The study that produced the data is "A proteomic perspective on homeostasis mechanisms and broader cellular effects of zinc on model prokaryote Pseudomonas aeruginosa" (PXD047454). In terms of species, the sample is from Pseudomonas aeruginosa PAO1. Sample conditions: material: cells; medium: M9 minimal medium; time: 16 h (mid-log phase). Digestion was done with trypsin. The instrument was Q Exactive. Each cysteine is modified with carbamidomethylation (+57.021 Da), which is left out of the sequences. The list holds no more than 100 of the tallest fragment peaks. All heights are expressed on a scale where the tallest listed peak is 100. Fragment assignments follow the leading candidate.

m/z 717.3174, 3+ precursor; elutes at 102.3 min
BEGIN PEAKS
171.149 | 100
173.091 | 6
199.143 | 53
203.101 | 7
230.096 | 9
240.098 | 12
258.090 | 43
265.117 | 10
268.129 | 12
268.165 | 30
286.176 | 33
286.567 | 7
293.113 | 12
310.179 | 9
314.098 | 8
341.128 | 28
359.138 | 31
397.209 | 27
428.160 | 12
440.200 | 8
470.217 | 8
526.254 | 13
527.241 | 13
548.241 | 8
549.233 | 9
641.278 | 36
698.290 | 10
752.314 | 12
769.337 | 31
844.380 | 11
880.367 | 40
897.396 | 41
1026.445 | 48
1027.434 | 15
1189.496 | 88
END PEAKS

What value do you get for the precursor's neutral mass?
In daltons, 2148.930, from (m/z − 1.00728) × 3.

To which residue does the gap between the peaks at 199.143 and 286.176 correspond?
A gap of 87.033 fits serine (S), residue mass 87.032.

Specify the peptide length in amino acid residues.
18 residues.

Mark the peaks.
y2 +YK: 310.18
y3 +S: 397.21
y4 +E: 526.25
y5 +D: 641.28
y6 +Q: 769.34
y7 +Q: 897.40
y8 +E: 1026.45
y9 +Y: 1189.50
b2 +VV: 199.14
b3 +S: 286.18
y6-NH3: 752.31
y7-NH3: 880.37
y7-H2O²⁺: 440.20
b3-H2O: 268.17
b8-H2O: 844.38
a2: 171.15
internal PC-CO: 230.10
internal PC: 258.09
internal YE-CO: 265.12
internal YE: 293.11
internal PCT-H2O: 341.13
internal PCT: 359.14
internal YEQQ: 549.23

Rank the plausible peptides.
VVSMPCTSVYEQQDESYK
Match confidence: near certain
Could also be: none close

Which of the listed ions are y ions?
y2, y3, y4, y5, y6, y7, y8 and y9.

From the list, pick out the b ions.
b2 and b3.

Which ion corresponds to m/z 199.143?
What appears at m/z 199.143 is b2, namely the first 2 residues (VV), charge 1+.

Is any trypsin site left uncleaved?
No, none.